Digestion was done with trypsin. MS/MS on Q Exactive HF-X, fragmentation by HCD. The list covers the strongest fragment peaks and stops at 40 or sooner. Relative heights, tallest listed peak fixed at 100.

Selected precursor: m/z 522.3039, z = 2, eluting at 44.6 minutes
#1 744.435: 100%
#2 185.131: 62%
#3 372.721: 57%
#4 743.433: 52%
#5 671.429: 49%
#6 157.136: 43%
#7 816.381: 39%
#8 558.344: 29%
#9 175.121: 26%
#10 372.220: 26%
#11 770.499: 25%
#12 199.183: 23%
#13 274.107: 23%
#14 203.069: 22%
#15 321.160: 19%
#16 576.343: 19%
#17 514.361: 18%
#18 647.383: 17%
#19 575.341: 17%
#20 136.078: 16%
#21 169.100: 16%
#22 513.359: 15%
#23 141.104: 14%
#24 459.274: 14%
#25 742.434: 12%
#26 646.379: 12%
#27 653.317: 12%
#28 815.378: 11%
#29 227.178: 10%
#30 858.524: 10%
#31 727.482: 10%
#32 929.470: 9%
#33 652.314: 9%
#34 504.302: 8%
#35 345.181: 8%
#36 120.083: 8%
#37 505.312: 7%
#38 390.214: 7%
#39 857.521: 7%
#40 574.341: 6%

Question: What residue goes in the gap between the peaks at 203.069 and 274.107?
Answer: Here the gap is 71.038, a match for alanine (A) with its residue mass of 71.037.

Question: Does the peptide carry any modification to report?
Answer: Yes - deamidation on N2.

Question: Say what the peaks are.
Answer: y1 +R = 175.121; y4 +NIG = 459.274; y5 +V = 558.344; y6 +L = 671.429; y7 +V = 770.499; b2 +SN(deam) = 203.069; b3 +A = 274.107

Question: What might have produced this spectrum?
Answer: SN(deam)AVLVNIGR, probability 99%

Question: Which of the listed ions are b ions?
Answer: b2 and b3.

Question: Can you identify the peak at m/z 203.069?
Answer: It is b2 at m/z 203.069: the first 2 residues (SN), charge 1+.